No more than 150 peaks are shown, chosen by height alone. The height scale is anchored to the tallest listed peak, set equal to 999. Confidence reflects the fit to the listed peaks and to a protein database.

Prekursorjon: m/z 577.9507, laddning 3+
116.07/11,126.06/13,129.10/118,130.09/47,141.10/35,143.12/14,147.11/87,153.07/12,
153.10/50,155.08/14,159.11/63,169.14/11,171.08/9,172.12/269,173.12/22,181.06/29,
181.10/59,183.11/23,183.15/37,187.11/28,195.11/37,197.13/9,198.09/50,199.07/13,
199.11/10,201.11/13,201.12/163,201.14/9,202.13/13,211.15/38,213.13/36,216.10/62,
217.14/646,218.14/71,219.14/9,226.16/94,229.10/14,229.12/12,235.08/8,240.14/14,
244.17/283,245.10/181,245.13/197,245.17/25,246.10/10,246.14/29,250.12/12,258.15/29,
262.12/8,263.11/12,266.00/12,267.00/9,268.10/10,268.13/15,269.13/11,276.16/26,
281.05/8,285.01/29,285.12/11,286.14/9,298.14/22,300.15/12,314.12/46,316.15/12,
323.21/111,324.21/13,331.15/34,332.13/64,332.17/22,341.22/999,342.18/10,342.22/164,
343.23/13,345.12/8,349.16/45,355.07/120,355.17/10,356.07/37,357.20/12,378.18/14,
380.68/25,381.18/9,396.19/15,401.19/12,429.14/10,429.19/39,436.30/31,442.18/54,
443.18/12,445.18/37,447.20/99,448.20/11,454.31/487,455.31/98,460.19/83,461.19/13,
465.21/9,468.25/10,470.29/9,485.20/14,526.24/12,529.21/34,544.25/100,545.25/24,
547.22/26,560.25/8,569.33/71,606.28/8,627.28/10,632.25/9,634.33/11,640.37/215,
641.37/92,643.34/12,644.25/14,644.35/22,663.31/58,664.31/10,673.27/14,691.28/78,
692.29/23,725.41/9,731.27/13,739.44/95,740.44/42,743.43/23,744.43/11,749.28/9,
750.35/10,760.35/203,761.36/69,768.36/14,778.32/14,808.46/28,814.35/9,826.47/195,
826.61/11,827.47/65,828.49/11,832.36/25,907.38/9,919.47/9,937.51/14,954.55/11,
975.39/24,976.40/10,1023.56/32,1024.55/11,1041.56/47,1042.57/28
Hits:
1) MLSDPM(ox)SQSVADLPPK | high, 99%
Modifications: oxidation on M6
Elemental formula: C73H122N18O26S2
Calculated monoisotopic mass: 1730.8219 Da
Intensity explained: 73%
Bonds covered: 13 of 15
Source protein: G protein-activated inward rectifier potassium channel 1 (KCNJ3, P48549)
Location: 458-473
Organism: Homo sapiens
Observed mass: 1730.830 Da
Stretches of unproven order: M1-L2, D4-P5
Ions assigned:
129.10,y1-18
130.09,y1-17
147.11,y1
159.11,internal-SV-28
183.11,internal-LS-18
183.15,internal-LP-28
187.11,internal-SV
195.11,internal-PP
198.09,internal-SQ-18
201.12,internal-LS
202.13,internal-LS 13C
211.15,internal-LP
216.10,internal-SQ
217.14,a2
218.14,a2 13C
226.16,y2-18
229.12,internal-DL
235.08,internal-M(ox)S
240.14,internal-SVA-18
244.17,y2
245.10,internal-PM(ox)
245.13,b2
245.17,y2 13C
246.10,internal-PM(ox) 13C
246.14,b2 13C
258.15,internal-SVA
286.14,internal-VAD
298.14,internal-LSD-18
314.12,internal-PM(ox)S-18
316.15,internal-LSD
323.21,y3-18
324.21,y3-18 13C
332.13,internal-PM(ox)S
332.17,b3
341.22,y3
342.22,y3 13C
343.23,y3 13C2
429.19,b4-18
436.30,y4-18
454.31,y4
455.31,y4 13C
460.19,internal-PM(ox)SQ
461.19,internal-PM(ox)SQ 13C
526.24,b5-18
544.25,b5
545.25,b5 13C
547.22,internal-PM(ox)SQS
569.33,y5
627.28,b6-64
634.33,y12-18^2
640.37,y6
641.37,y6 13C
673.27,b6-18
691.28,b6
692.29,b6 13C
739.44,y7
740.44,y7 13C
778.32,b7
808.46,y8-18
826.47,y8
827.47,y8 13C
937.51,y9-17
1023.56,y10-18
1041.56,y10

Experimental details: Sample: Homo sapiens. The proteins underwent trypsin digestion. Fragmentation mode: HCD.